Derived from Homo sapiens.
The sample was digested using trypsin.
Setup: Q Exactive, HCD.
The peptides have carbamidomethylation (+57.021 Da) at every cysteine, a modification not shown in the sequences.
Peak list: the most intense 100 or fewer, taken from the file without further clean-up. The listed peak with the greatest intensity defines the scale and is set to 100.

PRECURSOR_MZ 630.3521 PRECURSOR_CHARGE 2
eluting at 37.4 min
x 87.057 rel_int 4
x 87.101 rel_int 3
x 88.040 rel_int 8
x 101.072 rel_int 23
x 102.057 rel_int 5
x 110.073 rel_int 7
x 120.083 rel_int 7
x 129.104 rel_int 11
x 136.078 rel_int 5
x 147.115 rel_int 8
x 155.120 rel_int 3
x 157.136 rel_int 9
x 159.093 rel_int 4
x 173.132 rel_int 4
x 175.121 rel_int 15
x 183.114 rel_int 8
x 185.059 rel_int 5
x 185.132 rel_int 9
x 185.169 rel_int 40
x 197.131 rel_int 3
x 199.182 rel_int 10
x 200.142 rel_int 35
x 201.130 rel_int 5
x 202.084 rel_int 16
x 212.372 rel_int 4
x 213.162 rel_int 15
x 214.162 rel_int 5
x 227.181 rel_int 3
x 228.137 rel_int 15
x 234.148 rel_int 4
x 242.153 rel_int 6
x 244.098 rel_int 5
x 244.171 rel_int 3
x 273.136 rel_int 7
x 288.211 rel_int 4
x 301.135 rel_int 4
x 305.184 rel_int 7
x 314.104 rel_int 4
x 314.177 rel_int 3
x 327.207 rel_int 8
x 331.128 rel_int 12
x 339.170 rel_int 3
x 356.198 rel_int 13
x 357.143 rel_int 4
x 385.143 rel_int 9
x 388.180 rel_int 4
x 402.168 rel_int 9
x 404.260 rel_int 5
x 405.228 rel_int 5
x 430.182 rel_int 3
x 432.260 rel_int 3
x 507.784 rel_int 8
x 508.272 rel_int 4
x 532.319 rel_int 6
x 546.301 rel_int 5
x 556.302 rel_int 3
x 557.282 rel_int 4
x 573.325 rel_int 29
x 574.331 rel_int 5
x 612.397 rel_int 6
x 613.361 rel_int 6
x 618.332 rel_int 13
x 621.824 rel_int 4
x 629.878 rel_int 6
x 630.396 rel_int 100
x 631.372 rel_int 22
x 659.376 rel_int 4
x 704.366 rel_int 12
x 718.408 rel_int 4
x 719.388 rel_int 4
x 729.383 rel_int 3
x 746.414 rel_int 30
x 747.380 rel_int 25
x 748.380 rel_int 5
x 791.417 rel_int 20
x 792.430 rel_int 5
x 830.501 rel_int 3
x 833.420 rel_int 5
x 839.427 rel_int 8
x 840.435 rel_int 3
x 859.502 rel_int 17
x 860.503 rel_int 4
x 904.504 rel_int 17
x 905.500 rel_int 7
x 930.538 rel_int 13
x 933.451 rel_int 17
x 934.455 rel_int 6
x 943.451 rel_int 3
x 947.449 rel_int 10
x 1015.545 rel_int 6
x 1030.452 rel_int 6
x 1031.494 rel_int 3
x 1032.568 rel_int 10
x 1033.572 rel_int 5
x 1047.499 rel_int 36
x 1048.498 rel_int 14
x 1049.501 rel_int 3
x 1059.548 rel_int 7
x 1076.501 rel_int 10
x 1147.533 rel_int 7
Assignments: a(2) = 200.142, y(10)^2 = 573.325, immonium Q = 101.072, y(7) = 791.417, y(8) = 904.504, b(2) = 228.137, b(3) = 356.198, y(1)-18 = 129.104, y(9) = 1032.568, b(7)-17 = 839.427, internal-VQV = 327.207, y(9)-18^2 = 507.784, y(1) = 147.115, y(8) M+1 = 905.500, y(3) = 305.184, y(9)-17 = 1015.545, y(5) = 532.319, y(9) M+1 = 1033.572, y(4) = 404.260, y(2) = 234.148, a(1) = 87.057, y(9)-17^2 = 508.272, b(3)-17 = 339.170, b(7)-17 M+1 = 840.435
First choice: NLQLCVQVASK (prob. 50%); else NLQICVQVASK (prob. 50%)
Precursor neutral mass: 1258.690 Da